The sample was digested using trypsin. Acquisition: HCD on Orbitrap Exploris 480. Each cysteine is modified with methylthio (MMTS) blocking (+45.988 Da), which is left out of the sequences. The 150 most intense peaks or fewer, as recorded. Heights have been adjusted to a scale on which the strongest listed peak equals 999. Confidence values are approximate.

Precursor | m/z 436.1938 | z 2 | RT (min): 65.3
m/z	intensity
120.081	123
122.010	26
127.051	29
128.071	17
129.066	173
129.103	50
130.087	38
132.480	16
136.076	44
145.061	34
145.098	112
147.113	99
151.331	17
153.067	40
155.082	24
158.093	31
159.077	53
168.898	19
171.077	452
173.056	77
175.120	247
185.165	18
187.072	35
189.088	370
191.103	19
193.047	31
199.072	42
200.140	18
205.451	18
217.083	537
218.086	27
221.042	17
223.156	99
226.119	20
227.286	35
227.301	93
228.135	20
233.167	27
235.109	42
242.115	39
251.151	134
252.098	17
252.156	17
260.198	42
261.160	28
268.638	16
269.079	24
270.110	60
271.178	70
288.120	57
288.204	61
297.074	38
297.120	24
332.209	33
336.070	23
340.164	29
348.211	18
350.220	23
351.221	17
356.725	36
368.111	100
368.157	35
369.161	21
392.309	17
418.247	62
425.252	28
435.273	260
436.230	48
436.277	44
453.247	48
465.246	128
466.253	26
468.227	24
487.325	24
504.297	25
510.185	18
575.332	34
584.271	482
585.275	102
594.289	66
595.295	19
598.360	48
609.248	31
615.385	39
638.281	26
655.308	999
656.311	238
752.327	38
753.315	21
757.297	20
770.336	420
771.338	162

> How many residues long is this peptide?
A total of 7 residues.

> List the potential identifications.
TDACFIR
Confidence: 0.98
Also possible: none

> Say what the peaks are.
m/z 655.308: y5
m/z 217.083: b2
m/z 584.271: y4
m/z 770.336: y6
m/z 189.088: a2
m/z 175.120: y1
m/z 656.311: y5 isotope
m/z 771.338: y6 isotope
m/z 120.081: imm F
m/z 585.275: y4 isotope
m/z 368.111: ACF internal
m/z 271.178: y2-NH3
m/z 418.247: y3-NH3
m/z 288.204: y2
m/z 270.110: b3-H2O
m/z 288.120: b3
m/z 159.077: DA-CO internal
m/z 199.072: b2-H2O
m/z 297.074: CF internal
m/z 752.327: y6-H2O
m/z 187.072: DA internal
m/z 158.093: y1-NH3
m/z 193.047: AC-CO internal
m/z 261.160: FI internal
m/z 233.167: FI-CO internal
m/z 218.086: b2 isotope
m/z 638.281: y5-NH3
m/z 269.079: CF-CO internal
m/z 336.070: DAC internal
m/z 753.315: y6-NH3
m/z 221.042: AC internal